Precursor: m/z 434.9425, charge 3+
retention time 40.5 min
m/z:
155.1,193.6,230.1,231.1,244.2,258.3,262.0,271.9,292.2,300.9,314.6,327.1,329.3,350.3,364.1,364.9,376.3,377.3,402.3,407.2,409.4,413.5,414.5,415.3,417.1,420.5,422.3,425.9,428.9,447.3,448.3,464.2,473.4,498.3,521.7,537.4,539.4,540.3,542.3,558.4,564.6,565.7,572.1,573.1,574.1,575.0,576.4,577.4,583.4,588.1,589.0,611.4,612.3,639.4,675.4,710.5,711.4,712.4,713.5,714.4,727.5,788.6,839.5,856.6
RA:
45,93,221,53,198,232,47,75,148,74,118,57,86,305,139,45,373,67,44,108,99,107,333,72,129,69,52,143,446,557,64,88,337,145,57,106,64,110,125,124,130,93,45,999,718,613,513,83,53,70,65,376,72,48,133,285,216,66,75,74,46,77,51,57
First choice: [TMT6plex]-REIVEAK[TMT6plex] [almost certain]
Modifications: a TMT 6/10/11-plex tag on the N-terminus and a TMT 6/10/11-plex tag on K7 | Chemical formula: C52[13C]8H105N13[15N]2O16 | Calculated mass: 1301.8073 Da | Share of listed intensity explained: 36% | Backbone bonds with an ion: 6 of 6 | Precursor neutral mass: 1301.806 Da | Order taken from the database: none
Peak identities: 447.3: y2, 576.4: y3, 428.9: b5 2+, 611.4: b3-NH3, 376.3: y1, 258.3: b2 2+, 498.3: b2-NH3, 364.1: b4 2+, 675.4: y4, 558.4: y3-H2O, 314.6: b3 2+, 193.6: b1 2+, 464.2: b6 2+, 329.3: y4-H2O 2+, 577.4: y3 M+1, 788.6: y5, 612.3: b3-NH3 M+1, 377.3: y1 M+1, 448.3: y2 M+1, 856.6: b5, 727.5: b4

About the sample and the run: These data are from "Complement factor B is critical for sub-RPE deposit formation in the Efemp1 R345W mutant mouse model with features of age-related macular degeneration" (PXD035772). The material is from Mus musculus. Cleavage enzyme: trypsin. The fragmentation method was CID, and the measurements were made on Orbitrap Fusion Lumos. Expect fragment mass errors of up to 0.5 m/z.